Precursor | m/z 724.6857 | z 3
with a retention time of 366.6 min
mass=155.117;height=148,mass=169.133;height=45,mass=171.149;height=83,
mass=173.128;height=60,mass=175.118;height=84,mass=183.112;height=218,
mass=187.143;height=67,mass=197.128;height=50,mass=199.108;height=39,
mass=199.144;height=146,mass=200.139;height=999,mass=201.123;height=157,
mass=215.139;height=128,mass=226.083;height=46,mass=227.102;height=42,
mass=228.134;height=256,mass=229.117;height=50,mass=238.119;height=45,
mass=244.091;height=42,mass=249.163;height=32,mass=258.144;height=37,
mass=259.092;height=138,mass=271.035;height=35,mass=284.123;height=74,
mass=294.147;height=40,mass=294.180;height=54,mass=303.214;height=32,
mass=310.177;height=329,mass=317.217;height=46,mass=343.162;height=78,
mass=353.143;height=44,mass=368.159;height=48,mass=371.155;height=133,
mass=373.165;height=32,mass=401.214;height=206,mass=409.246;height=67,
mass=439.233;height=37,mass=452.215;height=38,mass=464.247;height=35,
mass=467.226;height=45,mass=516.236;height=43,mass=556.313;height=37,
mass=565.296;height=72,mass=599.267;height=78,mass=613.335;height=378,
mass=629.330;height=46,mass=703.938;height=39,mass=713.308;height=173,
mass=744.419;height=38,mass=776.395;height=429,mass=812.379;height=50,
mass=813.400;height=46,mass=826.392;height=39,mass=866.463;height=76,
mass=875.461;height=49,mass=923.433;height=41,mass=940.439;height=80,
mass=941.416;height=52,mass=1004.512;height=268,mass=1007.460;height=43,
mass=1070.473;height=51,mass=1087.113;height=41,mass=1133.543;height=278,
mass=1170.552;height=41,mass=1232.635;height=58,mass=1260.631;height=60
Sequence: NLPEGSVENVEEVYGFVYK (secure, 99%)
Calculated monoisotopic mass: 2171.0423 Da
Mass error: -3.2 ppm
Share of listed intensity explained: 61%
Backbone bonds with an ion: 11 of 18
Residues whose order the peaks leave open: N1-L2, P3-E8, Y18-K19
Fragment assignments:
199.108 int PE-CO
200.139 a2
201.123 int VE-CO
226.083 int EN-H2O
227.102 int PE
228.134 b2
229.117 int VE
244.091 int EN
259.092 int EE
284.123 int PEG
310.177 y2
343.162 int VEN
368.159 int YGF
371.155 int PEGS
409.246 y3
467.226 int VYGF
556.313 y4
599.267 int PEGSVE
613.335 y5
776.395 y6
826.392 b8
875.461 y7
940.439 b9
1004.512 y8
1133.543 y9
1232.635 y10

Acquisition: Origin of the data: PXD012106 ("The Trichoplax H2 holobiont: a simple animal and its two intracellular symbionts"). The sample is from Trichoplax sp. H2. Conditions of this sample: material: whole animals. Digestion was done with trypsin. Tandem mass spectra were obtained on Q Exactive by means of HCD fragmentation.